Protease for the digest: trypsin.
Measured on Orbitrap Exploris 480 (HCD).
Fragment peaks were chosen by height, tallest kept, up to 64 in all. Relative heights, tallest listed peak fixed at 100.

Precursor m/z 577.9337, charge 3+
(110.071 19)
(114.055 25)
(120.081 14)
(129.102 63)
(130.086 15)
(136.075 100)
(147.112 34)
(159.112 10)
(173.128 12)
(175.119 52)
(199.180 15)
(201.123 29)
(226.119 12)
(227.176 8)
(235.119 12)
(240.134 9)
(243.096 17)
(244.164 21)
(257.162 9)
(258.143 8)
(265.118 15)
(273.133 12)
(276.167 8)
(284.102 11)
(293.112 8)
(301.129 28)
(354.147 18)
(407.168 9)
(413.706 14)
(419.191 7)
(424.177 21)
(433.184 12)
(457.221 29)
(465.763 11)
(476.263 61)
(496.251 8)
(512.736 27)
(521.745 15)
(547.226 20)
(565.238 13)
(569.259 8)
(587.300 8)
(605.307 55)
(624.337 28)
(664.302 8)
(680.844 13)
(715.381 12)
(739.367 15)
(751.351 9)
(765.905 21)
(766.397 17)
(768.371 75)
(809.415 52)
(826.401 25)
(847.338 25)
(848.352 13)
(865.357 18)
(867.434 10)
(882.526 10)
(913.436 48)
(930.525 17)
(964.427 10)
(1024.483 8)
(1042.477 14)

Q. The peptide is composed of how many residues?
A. Length: 15 residues.

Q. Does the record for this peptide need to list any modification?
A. No, nothing to report.

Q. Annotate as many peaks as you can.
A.
- immonium H, 110.07
- immonium Y, 136.08
- y1, 175.12
- int HP, 235.12
- int ASV-18, 240.13
- y2-17, 257.16
- int ASV, 258.14
- int YE-28, 265.12
- a2, 273.13
- int YE, 293.11
- b2, 301.13
- b6^2, 354.15
- int PHGD, 407.17
- b8-18^2, 424.18
- b8^2, 433.18
- y4, 476.26
- int PHGDAS, 565.24
- y5-18, 587.30
- y5, 605.31
- y6-17, 751.35
- y6, 768.37
- b8-18, 847.34
- b8, 865.36
- y7, 867.43
- b9, 964.43

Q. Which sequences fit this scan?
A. YHPHGDASVYEAMVR
Confidence: 0.99
Alternatives: -

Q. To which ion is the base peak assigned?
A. The ion at m/z 136.075 is immonium Y, corresponding to the immonium ion of tyrosine.